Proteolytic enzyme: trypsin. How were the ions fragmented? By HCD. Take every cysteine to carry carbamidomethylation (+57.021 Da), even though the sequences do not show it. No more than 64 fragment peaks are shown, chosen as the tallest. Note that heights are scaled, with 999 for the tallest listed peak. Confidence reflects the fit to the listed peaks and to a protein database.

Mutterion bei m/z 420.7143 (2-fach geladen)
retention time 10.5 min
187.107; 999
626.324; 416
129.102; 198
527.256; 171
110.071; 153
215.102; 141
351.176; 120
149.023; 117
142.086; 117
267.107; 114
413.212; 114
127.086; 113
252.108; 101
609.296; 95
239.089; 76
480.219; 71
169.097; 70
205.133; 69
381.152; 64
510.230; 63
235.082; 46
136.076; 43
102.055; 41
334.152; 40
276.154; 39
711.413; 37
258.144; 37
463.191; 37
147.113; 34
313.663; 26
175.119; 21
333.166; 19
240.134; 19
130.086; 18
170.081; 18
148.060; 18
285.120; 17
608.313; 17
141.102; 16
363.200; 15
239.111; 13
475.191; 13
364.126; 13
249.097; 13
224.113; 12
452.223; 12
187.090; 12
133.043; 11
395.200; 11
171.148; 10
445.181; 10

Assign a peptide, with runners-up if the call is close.
DVVNHEK
Estimated confidence: 99%

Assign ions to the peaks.
- 102.055: imm. E
- 110.071: imm. H
- 129.102: y1-H2O
- 130.086: y1-NH3
- 147.113: y1
- 187.107: a2
- 215.102: b2
- 224.113: int NH-CO
- 249.097: int HE-H2O
- 252.108: int NH
- 258.144: y2-H2O
- 267.107: int HE
- 276.154: y2
- 313.663: y5^2
- 351.176: int VNH
- 363.200: y6^2
- 381.152: int NHE
- 395.200: y3-H2O
- 413.212: y3
- 480.219: int VNHE
- 510.230: y4-NH3
- 527.256: y4
- 608.313: y5-H2O
- 609.296: y5-NH3
- 626.324: y5

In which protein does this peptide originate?
Large ribosomal subunit protein uL4 (rplD, P42921), residues 185 to 191.